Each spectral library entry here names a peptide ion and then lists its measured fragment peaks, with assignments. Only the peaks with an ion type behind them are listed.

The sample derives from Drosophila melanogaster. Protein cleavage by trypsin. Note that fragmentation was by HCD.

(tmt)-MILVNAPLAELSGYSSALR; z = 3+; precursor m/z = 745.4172
> 136.076:0.36 "Imm-Y"
> 158.093:0.16 "y(1)-NH3+"
> 169.097:0.08 "internal AP"
> 175.119:0.48 "y(1)+"
> 183.150:0.53 "internal PL-CO"
> 185.129:0.05 "internal LA"
> 201.087:0.14 "internal AE"
> 201.124:0.06 "internal LS"
> 211.145:0.37 "internal PL"
> 214.119:0.18 "internal VN"
> 230.170:0.30 "intact tag"
> 271.177:0.09 "y(2)-NH3+"
> 282.182:0.25 "internal APL"
> 288.204:0.07 "y(2)+"
> 308.124:0.06 "internal SGY"
> 314.172:0.06 "internal LAE"
> 333.217:0.06 "a(1)+"
> 361.211:0.24 "b(1)+"
> 411.225:0.20 "internal PLAE"
> 446.273:0.08 "y(4)+"
> 446.301:0.06 "a(2)+"
> 474.296:0.52 "b(2)+"
> 533.305:0.12 "y(5)+"
> 559.387:0.05 "a(3)+"
> 587.380:1.00 "b(3)+"
> 686.449:0.70 "b(4)+"
> 696.369:0.11 "y(6)+"
> 753.390:0.38 "y(7)+"
> 772.497:0.08 "a(5)+"
> 800.492:0.94 "b(5)+"
> 822.413:0.06 "y(8)-H2O+"
> 840.423:0.58 "y(8)+"
> 843.537:0.08 "a(6)+"
> 854.506:0.06 "b(6)-NH3+"
> 871.530:0.90 "b(6)+"
> 953.508:0.29 "y(9)+"
> 1082.550:0.20 "y(10)+"
> 1083.554:0.23 "y(10)+ isotope"
> 1153.589:0.20 "y(11)+"
> 1266.669:0.07 "y(12)+"
> 1267.673:0.07 "y(12)+ isotope"
> 1363.725:0.10 "y(13)+"
> 1364.725:0.12 "y(13)+ isotope"
Confidence in the match: confident

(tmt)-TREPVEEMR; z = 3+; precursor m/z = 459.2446
> 112.087:0.31 "Imm-R-NH3"
> 157.109:0.07 "y(1)-H2O+"
> 158.093:0.37 "y(1)-NH3+"
> 169.134:0.26 "internal PV-CO"
> 175.119:0.89 "y(1)+"
> 197.129:0.12 "internal PV"
> 229.119:0.08 "internal VE"
> 230.171:0.22 "intact tag"
> 244.164:0.45 "b(2)++"
> 259.093:0.11 "internal EE"
> 289.133:0.23 "y(2)-NH3+"
> 300.172:0.06 "b(3)-NH3++"
> 306.160:1.00 "y(2)+"
> 308.685:0.17 "b(3)++"
> 326.171:0.08 "internal EPV"
> 331.218:0.12 "b(1)+"
> 357.212:0.09 "b(4)++"
> 406.746:0.09 "b(5)++"
> 435.203:0.31 "y(3)+"
> 470.294:0.43 "b(2)-NH3+"
> 471.268:0.58 "b(6)++"
> 535.789:0.42 "b(7)++"
> 546.235:0.12 "y(4)-H2O+"
> 564.246:0.64 "y(4)+"
> 599.337:0.90 "b(3)-NH3+"
> 663.314:0.32 "y(5)+"
> 760.367:0.77 "y(6)+"
> 795.460:0.07 "b(5)-NH3+"
> 871.401:0.08 "y(7)-H2O+"
> 889.410:0.16 "y(7)+"
> 941.527:0.08 "b(6)+"
Confidence in the match: confident

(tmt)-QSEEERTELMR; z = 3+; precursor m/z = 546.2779
> 112.087:0.29 "Imm-R-NH3"
> 158.093:0.27 "y(1)-NH3+"
> 175.119:1.00 "y(1)+"
> 199.072:0.06 "internal SE-H2O"
> 213.087:0.07 "internal TE-H2O"
> 217.082:0.12 "internal SE"
> 230.170:0.40 "intact tag"
> 231.098:0.08 "internal TE"
> 289.133:0.14 "y(2)-NH3+"
> 306.160:0.11 "y(2)+"
> 330.233:0.09 "a(1)+"
> 358.229:0.36 "b(1)+"
> 403.221:0.13 "y(6)++"
> 419.244:0.19 "y(3)+"
> 445.262:0.21 "b(2)+"
> 467.744:0.34 "y(7)++"
> 494.751:0.08 "b(6)++"
> 532.265:0.07 "y(8)++"
> 548.287:0.14 "y(4)+"
> 574.306:0.24 "b(3)+"
> 609.795:0.44 "b(8)++"
> 640.303:0.09 "y(10)++"
> 649.335:0.28 "y(5)+"
> 666.338:0.12 "b(9)++"
> 675.353:0.12 "a(4)+"
> 703.348:0.29 "b(4)+"
> 788.410:0.10 "y(6)-NH3+"
> 832.393:0.07 "b(5)+"
> 917.453:0.08 "y(7)-NH3+"
> 1046.497:0.08 "y(8)-NH3+"
> 1262.573:0.15 "y(10)-NH3+"
Confidence in the match: confident

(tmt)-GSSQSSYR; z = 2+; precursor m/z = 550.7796
> 101.071:0.20 "Imm-Q"
> 112.087:0.16 "Imm-R-NH3"
> 136.076:0.97 "Imm-Y"
> 158.092:0.38 "y(1)-NH3+"
> 175.119:1.00 "y(1)+"
> 230.170:0.43 "intact tag"
> 287.191:0.12 "b(1)+"
> 303.130:0.17 "internal SSQ"
> 321.156:0.31 "y(2)-NH3+"
> 338.182:0.13 "y(2)+"
> 374.224:0.20 "b(2)+"
> 461.256:0.33 "b(3)+"
> 512.246:0.11 "y(4)+"
> 561.320:0.17 "a(4)+"
> 589.315:0.44 "b(4)+"
> 745.367:0.18 "b(6)-H2O+"
Confidence in the match: confident

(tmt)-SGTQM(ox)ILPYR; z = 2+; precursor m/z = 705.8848
> 112.087:0.02 "Imm-R-NH3"
> 136.076:0.02 "Imm-Y"
> 158.093:0.04 "y(1)-NH3+"
> 175.119:0.21 "y(1)+"
> 230.171:0.19 "intact tag"
> 289.208:0.05 "a(1)+"
> 317.203:0.05 "b(1)+"
> 321.156:0.05 "y(2)-NH3+"
> 374.225:0.03 "b(2)+"
> 418.210:0.18 "y(3)-NH3+"
> 435.236:0.10 "y(3)+"
> 447.278:0.03 "a(3)+"
> 475.273:0.06 "b(3)+"
> 531.294:0.02 "y(4)-NH3+"
> 548.321:0.05 "y(4)+"
> 575.337:0.06 "a(4)+"
> 603.331:0.14 "b(4)+"
> 661.407:0.04 "y(5)+"
> 673.887:1.00 "precursor-CH4SO++"
> 686.368:0.21 "b(5)-CH4SO+"
> 744.443:0.04 "y(6)-CH4SO+"
> 750.367:0.05 "b(5)+"
> 799.453:0.18 "b(6)-CH4SO+"
> 835.458:0.02 "a(6)+"
> 863.449:0.03 "b(6)+"
> 872.502:0.04 "y(7)-CH4SO+"
> 912.539:0.11 "b(7)-CH4SO+"
> 973.549:0.02 "y(8)-CH4SO+"
> 1030.570:0.06 "y(9)-CH4SO+"
Confidence in the match: confident

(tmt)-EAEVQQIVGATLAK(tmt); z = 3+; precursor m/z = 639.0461
> 230.171:1.00 "intact tag"
> 376.277:0.37 "y(1)+"
> 447.314:0.81 "y(2)+"
> 559.294:0.77 "b(3)+"
> 560.398:0.24 "y(3)+"
> 658.362:0.55 "b(4)+"
> 661.447:0.17 "y(4)+"
> 786.422:0.52 "b(5)+"
> 789.505:0.26 "y(6)+"
> 886.488:0.12 "a(6)+"
> 888.575:0.13 "y(7)+"
> 914.481:0.45 "b(6)+"
Confidence in the match: confident